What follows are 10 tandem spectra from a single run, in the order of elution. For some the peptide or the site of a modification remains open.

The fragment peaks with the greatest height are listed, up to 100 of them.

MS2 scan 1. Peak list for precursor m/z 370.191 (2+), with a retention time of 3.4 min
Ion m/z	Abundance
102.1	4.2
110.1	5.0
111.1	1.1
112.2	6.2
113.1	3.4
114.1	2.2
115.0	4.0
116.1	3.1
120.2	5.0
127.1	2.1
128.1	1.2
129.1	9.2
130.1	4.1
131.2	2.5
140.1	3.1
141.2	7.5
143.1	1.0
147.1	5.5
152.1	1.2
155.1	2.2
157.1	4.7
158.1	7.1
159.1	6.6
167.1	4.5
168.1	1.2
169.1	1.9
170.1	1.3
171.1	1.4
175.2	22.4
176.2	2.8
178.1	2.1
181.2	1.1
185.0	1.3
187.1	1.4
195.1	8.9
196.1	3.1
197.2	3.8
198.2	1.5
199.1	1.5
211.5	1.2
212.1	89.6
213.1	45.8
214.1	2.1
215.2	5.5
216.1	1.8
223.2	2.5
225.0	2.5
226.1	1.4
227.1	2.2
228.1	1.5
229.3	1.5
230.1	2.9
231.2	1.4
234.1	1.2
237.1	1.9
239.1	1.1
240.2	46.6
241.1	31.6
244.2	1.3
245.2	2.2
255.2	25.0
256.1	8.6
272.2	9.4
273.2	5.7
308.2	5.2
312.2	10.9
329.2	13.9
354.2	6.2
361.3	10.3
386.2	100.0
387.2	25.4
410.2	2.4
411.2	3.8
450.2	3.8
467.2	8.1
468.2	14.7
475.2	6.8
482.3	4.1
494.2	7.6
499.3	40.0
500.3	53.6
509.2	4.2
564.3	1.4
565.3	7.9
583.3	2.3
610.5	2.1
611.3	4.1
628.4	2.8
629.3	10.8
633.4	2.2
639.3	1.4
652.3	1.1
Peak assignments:
y1-H2O: 157.1
y1-NH3: 158.1
y1: 175.2
y2-NH3: 255.2
y2: 272.2
y3-NH3: 312.2
y3: 329.2
b3: 354.2
parent-H2O++: 361.3
y4: 386.2
y4 M+1: 387.2
b4: 411.2
b5-H2O: 450.2
b5: 468.2
y5-NH3: 482.3
y5: 499.3
b6: 565.3
y6-NH3: 611.3
y6: 628.4
Leading candidate: [Gln->pyro-Glu]-QEIGGPR
Probability: 99%

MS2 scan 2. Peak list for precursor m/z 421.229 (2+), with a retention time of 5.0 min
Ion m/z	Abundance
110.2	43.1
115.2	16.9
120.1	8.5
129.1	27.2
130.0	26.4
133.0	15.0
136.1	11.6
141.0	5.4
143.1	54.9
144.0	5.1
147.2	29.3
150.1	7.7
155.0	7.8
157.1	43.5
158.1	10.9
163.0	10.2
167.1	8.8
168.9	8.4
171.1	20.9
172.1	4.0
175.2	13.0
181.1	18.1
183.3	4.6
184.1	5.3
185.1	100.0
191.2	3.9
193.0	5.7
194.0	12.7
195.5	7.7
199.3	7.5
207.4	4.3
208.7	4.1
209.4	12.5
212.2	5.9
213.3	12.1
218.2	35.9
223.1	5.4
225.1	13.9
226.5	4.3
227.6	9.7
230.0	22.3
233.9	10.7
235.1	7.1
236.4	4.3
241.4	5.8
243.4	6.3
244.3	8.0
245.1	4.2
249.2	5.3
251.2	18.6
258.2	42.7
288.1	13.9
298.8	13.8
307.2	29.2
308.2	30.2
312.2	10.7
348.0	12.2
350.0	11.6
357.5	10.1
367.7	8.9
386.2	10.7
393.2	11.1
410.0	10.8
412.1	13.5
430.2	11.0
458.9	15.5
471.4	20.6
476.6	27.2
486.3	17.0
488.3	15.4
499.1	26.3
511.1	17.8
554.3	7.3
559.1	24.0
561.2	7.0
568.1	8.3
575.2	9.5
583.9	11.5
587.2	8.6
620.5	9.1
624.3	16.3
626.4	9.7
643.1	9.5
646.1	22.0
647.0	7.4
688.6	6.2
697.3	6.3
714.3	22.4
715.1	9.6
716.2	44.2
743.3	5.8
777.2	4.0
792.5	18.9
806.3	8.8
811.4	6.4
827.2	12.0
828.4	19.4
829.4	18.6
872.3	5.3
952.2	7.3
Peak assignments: none
Leading candidate: unknown

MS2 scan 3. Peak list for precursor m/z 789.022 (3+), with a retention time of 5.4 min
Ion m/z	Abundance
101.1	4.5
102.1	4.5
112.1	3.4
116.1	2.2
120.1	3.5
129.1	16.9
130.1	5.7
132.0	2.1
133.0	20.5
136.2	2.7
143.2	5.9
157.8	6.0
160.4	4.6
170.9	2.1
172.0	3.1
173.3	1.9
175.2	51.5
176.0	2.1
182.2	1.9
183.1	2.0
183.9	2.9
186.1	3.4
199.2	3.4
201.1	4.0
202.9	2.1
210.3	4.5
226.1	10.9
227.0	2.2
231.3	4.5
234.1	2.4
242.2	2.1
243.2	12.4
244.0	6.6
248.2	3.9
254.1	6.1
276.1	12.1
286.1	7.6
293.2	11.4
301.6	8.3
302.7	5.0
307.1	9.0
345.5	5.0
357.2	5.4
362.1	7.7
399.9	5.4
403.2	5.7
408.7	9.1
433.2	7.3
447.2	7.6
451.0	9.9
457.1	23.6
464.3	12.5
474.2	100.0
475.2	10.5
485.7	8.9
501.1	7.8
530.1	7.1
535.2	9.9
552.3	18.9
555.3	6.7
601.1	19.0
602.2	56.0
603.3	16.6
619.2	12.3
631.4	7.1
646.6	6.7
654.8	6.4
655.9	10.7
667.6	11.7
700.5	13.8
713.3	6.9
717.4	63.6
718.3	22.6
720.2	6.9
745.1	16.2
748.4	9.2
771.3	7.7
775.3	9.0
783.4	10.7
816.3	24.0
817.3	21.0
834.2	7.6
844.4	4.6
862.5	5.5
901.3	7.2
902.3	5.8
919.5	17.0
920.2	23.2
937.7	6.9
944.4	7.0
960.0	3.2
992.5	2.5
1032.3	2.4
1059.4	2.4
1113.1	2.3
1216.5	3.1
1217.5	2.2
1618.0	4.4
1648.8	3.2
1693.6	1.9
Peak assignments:
a1: 102.1
Imm-F: 120.1
y1: 175.2
y7++: 408.7
b3: 433.2
y4-NH3: 457.1
y4: 474.2
y4 M+1: 475.2
y5: 602.2
y5 M+1: 603.3
b5: 619.2
y11++: 667.6
y6: 717.4
y6 M+1: 718.3
b6: 748.4
b13++: 775.3
parent-H2O+++: 783.4
y7: 816.3
b7-H2O: 844.4
b7: 862.5
b8-H2O: 901.3
b8: 919.5
y8: 944.4
b14: 1648.8
Leading candidate: EFRGEENGIDC[Carbamidomethyl]NQVDKPSDR
Probability: 99%

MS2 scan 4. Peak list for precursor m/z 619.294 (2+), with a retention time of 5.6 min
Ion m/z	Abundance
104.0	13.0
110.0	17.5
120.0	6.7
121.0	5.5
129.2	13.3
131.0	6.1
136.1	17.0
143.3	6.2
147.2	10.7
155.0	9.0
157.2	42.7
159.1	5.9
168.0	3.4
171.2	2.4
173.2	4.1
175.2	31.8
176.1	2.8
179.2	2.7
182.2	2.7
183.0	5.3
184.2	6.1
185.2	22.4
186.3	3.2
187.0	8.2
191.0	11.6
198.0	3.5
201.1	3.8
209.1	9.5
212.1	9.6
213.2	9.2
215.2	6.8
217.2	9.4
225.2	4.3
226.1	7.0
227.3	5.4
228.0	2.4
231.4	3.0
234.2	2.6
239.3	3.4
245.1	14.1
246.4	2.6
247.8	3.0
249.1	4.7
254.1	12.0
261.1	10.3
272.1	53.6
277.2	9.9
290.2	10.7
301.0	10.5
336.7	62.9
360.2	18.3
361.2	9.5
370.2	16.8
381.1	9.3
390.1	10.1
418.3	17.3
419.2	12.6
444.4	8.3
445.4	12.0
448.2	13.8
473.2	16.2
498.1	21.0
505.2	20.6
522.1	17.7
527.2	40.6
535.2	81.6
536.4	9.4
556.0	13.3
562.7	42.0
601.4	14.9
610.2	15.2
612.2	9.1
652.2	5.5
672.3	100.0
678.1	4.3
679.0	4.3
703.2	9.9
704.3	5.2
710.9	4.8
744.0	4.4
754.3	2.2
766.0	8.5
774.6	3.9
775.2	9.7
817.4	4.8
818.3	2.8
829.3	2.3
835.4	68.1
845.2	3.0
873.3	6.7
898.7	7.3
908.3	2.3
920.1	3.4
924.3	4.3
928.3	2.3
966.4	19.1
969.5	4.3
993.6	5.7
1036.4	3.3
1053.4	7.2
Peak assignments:
Imm-M: 104.0
Imm-H: 110.0
Imm-Y: 136.1
a2: 157.2
y1: 175.2
b2: 185.2
b3-H2O: 254.1
b3: 272.1
y5++: 336.7
y6++: 418.3
y3: 448.2
y8++: 527.2
y4: 535.2
y4 M+1: 536.4
y9++: 562.7
parent-H2O++: 610.2
y5: 672.3
b6: 703.2
b6 M+1: 704.3
y6-H2O: 817.4
y6: 835.4
y7: 966.4
y8-NH3: 1036.4
y8: 1053.4
Leading candidate: LASMYHSC[Carbamidomethyl]LR
Probability: 99%

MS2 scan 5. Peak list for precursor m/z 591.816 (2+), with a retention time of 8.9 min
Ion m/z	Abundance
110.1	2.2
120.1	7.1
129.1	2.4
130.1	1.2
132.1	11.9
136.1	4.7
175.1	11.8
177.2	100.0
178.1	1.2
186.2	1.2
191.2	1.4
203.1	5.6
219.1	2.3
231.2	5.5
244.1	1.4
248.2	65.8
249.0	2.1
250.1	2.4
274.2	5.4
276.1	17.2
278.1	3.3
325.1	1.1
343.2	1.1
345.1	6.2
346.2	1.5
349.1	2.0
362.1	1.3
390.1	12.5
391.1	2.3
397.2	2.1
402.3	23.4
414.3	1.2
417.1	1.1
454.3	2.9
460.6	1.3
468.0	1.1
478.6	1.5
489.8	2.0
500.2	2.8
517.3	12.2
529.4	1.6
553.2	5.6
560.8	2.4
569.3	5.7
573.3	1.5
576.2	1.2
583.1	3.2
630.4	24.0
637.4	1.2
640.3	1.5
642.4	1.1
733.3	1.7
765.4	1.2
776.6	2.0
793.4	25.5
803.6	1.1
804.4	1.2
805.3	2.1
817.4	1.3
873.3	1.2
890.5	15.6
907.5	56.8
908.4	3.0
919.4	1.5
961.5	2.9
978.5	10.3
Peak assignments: none
Leading candidate: no confident match

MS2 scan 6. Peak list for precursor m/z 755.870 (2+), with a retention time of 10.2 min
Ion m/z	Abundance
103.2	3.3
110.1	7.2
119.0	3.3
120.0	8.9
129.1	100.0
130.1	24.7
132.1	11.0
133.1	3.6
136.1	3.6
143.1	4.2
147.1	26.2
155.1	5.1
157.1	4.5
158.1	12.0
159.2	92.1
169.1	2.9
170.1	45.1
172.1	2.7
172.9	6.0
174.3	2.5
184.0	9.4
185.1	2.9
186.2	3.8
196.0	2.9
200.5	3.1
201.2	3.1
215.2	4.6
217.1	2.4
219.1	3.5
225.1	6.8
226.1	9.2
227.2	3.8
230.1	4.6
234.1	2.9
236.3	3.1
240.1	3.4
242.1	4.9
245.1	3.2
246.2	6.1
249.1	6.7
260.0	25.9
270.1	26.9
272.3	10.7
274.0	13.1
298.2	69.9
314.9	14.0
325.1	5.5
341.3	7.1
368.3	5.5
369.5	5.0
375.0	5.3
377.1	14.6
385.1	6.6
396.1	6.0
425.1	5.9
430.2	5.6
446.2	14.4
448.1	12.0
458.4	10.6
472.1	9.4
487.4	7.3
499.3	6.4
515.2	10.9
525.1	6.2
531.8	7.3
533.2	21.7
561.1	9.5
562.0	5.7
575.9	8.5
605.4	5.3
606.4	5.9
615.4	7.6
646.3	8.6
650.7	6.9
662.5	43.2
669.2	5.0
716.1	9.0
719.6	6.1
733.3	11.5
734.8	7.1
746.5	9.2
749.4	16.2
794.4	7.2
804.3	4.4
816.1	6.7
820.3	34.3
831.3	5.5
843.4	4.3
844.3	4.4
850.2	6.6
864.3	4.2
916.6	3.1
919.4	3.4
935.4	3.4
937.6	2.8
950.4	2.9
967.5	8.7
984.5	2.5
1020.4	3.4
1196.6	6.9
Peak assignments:
Imm-F: 120.0
y1-H2O: 129.1
y1: 147.1
y2-H2O: 242.1
y2: 260.0
b2-NH3: 298.2
b2: 314.9
b3: 430.2
y3: 446.2
y4-H2O: 515.2
y4: 533.2
y5 or y11++: 662.5
y6: 749.4
y7: 820.3
b7-H2O: 831.3
y8: 967.5
y10: 1196.6
Leading candidate: WKDNFASESWLK
Probability: 99%

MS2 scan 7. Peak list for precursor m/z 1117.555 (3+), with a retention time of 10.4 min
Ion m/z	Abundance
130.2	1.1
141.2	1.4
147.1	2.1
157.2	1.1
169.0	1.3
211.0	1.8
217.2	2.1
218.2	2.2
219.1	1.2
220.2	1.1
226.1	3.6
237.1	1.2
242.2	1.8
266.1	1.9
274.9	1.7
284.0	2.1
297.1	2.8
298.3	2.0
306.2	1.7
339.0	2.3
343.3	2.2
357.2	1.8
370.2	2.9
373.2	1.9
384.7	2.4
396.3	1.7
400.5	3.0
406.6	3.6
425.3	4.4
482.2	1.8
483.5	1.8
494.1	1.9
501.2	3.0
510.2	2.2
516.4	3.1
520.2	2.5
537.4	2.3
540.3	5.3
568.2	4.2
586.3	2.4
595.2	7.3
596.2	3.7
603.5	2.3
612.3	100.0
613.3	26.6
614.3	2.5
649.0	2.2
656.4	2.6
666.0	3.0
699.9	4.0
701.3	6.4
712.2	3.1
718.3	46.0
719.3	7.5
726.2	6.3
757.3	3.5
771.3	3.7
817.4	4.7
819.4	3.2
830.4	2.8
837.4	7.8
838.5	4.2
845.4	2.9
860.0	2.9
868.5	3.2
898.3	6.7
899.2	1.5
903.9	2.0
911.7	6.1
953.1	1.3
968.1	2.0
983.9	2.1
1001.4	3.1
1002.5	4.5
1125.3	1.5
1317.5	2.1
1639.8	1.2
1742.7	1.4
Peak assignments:
y1: 147.1
y2: 218.2
b3: 343.3
y10++: 501.2
y5: 520.2
b6-NH3: 595.2
b6-NH3 M+1: 596.2
b6: 612.3
b6 M+1: 613.3
y7-NH3: 701.3
y7: 718.3
y7 M+1: 719.3
y8: 817.4
b8-H2O: 819.4
b8: 837.4
b8 M+1: 838.5
b17++: 868.5
y10: 1001.4
Leading candidate: RVSGPDPKPGSNC[Carbamidomethyl]SPAQSVLSEVPSVPTNGMAK
Probability: 90%

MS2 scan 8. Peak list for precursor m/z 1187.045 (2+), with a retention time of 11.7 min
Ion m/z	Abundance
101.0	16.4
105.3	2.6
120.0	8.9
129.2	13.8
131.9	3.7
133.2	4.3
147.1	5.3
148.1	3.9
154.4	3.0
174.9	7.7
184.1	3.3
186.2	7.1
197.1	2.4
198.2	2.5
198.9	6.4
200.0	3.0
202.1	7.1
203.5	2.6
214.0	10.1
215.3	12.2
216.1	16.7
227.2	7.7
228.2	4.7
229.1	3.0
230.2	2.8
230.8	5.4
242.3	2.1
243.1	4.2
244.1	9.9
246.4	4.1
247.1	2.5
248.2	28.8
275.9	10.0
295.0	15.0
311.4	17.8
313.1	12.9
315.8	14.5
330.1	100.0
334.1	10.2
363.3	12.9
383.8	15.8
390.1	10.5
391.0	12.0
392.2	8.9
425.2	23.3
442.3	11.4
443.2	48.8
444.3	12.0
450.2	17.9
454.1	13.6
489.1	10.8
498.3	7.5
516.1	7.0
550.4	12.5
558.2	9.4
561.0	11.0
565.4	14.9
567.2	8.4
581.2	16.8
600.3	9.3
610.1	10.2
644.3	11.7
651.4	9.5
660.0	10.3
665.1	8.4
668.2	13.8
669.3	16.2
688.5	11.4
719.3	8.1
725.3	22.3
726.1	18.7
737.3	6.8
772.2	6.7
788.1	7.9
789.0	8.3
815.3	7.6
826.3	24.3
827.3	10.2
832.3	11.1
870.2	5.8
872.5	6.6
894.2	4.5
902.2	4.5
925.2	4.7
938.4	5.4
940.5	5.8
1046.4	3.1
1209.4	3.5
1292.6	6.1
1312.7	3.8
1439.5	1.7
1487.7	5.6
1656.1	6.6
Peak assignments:
Imm-F: 120.0
y1-H2O: 129.2
y1: 147.1
b2-H2O: 184.1
b2: 202.1
y2: 248.2
b3-NH3: 313.1
b3: 330.1
y3: 363.3
b4-H2O: 425.2
b4: 443.2
b4 M+1: 444.3
y4: 450.2
y10++: 550.4
y5: 581.2
y6: 668.2
y13-H2O++: 719.3
y7: 725.3
y8: 826.3
y8 M+1: 827.3
Leading candidate: NSQILSQFNQNC[Carbamidomethyl]ITGSMSDTK
Probability: 99%

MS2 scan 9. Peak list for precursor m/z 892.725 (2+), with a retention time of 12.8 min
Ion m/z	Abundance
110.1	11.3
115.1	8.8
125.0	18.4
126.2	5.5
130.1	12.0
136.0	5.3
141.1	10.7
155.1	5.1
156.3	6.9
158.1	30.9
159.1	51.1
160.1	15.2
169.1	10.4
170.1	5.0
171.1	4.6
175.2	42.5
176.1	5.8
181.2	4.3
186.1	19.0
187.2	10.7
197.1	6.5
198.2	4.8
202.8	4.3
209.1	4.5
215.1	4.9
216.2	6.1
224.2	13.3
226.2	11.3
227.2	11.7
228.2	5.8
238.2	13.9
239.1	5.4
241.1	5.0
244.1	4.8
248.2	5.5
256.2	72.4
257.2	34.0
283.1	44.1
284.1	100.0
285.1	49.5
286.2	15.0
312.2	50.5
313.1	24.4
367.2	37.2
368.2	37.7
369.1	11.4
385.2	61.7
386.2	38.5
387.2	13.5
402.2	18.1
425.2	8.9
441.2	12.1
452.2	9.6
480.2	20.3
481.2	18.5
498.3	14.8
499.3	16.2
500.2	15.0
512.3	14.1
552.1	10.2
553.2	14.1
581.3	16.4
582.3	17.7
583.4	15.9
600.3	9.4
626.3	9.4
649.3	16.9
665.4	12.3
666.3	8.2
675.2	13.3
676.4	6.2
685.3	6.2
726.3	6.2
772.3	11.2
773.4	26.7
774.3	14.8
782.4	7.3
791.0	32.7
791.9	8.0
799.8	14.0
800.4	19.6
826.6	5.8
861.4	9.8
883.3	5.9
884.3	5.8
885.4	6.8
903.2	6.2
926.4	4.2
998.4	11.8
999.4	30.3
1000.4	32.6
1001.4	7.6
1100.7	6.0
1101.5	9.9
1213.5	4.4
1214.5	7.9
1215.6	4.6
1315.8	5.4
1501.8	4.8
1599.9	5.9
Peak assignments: none
Leading candidate: no confident match

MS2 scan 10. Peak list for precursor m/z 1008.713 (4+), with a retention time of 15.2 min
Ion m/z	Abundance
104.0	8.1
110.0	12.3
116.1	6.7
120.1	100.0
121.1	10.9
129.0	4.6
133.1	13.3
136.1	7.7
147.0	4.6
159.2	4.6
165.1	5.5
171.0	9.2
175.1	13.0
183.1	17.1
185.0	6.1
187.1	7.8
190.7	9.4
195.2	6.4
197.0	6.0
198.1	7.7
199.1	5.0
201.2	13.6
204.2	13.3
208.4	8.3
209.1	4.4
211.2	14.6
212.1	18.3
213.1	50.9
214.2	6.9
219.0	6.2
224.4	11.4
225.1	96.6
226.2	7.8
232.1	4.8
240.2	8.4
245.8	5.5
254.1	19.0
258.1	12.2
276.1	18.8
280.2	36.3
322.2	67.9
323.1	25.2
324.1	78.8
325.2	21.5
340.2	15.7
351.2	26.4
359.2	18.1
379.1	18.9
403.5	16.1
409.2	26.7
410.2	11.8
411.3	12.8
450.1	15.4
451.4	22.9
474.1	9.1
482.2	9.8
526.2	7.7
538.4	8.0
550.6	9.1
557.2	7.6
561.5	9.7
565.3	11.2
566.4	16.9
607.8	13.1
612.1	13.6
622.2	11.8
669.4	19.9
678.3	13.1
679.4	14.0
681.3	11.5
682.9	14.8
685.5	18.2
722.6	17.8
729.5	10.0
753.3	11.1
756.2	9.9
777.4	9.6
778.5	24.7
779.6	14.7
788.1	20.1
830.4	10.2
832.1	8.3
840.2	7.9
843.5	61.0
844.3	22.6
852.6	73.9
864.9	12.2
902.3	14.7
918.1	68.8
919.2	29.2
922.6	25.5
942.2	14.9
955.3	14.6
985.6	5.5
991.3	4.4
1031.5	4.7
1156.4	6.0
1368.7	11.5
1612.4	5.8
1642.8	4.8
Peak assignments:
Imm-M: 104.0
Imm-H: 110.0
Imm-F: 120.1
Imm-Y: 136.1
y1: 175.1
y3++: 219.0
b2: 225.1
y2: 322.2
b3: 324.1
b4: 411.3
y4: 566.4
b7: 669.4
b15++: 682.9
b17++: 788.1
b10: 840.2
y6: 843.5
b18++: 852.6
b19++: 918.1
y11: 1368.7
Leading candidate: SHVSSNGGGGGSNEHPLEMPIC[Carbamidomethyl]AFQLPDLTVYNEDFR
Probability: 99%

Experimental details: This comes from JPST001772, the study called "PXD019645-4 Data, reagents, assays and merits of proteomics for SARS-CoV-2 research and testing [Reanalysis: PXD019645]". Cleaved with trypsin. Which instrument? Orbitrap Fusion Lumos. Fragment masses are of low resolution, good to about 0.5 m/z.